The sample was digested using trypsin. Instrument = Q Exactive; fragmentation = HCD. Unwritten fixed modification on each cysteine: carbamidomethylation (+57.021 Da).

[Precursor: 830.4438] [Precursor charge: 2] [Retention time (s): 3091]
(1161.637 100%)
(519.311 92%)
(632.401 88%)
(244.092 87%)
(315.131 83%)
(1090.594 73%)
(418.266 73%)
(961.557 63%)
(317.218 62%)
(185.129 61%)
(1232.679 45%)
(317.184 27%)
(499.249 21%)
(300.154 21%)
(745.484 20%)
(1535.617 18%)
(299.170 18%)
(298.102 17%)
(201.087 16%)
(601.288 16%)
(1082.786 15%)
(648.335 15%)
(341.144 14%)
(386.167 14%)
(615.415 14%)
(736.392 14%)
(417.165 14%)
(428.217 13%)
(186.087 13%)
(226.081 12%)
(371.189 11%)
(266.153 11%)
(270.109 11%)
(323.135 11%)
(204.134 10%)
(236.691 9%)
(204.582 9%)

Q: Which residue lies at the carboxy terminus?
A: Lysine (K)

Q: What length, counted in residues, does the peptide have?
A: 16 residues.

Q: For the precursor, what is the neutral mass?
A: 1658.873 Da = 2 × (m/z − 1.00728).

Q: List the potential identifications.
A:
1. LADQAAEDTILTTGIK	very strong, 99%

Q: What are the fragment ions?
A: 185.129 [b2], 201.087 [int(AE)], 244.092 [int(DQ)], 300.154 [b3], 315.131 [int(ADQ)], 317.218 [y3], 386.167 [int(ADQA)], 417.165 [int(AEDT)], 418.266 [y4], 428.217 [b4], 499.249 [b5], 519.311 [y5], 632.401 [y6], 745.484 [y7], 961.557 [y9], 1090.594 [y10], 1161.637 [y11], 1232.679 [y12]

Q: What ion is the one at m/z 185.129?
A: That peak, m/z 185.129, is b2: the first 2 residues (LA), charge 1+.

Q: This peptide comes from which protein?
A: ATP synthase subunit beta (LMXM_25_1170, E9AXJ6), residues 153 to 168; the same sequence is also encoded elsewhere (other genes: 1).

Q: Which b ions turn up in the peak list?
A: b2, b3, b4 and b5.

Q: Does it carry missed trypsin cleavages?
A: None were missed.